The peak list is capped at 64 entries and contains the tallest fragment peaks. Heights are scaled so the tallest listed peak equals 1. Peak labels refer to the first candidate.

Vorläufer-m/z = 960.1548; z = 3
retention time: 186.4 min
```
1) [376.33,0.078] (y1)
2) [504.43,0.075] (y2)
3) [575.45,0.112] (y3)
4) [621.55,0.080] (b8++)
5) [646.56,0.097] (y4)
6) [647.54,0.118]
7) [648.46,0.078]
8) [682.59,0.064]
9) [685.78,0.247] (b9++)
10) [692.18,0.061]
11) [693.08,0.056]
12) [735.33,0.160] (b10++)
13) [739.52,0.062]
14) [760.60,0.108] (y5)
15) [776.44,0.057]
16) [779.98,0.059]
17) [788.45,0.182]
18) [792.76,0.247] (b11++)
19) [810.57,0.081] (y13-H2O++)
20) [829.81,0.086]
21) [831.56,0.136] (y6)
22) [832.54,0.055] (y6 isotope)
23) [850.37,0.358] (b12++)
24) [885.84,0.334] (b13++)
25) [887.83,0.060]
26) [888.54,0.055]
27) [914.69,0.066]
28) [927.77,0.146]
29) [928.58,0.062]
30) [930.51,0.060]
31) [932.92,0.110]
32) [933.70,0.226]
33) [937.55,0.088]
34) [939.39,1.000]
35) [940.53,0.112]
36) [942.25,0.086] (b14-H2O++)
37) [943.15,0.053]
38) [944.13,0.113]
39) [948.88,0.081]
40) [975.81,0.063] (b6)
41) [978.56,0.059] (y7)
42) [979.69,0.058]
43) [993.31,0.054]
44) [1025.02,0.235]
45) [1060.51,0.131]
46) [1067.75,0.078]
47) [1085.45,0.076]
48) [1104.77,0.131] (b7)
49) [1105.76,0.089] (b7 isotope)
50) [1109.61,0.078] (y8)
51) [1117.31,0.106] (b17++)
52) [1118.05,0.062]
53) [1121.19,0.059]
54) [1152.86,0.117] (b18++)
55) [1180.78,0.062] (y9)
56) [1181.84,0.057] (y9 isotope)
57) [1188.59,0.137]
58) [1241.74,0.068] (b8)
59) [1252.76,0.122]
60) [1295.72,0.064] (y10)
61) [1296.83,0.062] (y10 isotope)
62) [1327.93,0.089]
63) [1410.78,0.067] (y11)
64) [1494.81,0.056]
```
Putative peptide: [TMT6plex]-ILQEYVEHQVDDAMM[Oxidation]ANAAQK[TMT6plex]
Match probability: 0.90
Next best: [TMT6plex]-ILQEYVEHQVDDAM[Oxidation]MANAAQK[TMT6plex] (0.05)
The doubt is over which residue is modified.
Formula: C118[13C]8H202N30[15N]2O40S2
Monoisotopic mass: 2877.4407 Da
Precursor mass error: +0.7 ppm
Bond coverage: 15 of 20
From protein: Asparagine synthetase [glutamine-hydrolyzing] (ASNS, P08243)
Protein's organism: Homo sapiens
Order not fixed by the main ion series: I1-V6

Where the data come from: The sample was sourced from Homo sapiens. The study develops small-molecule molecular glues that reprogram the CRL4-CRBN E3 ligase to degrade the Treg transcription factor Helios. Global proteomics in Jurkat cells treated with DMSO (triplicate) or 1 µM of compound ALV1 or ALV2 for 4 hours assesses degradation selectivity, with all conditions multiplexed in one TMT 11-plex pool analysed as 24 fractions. The digest was prepared with trypsin. Instrument: Orbitrap Fusion Lumos, CID. Expect fragment mass errors of up to 0.5 m/z.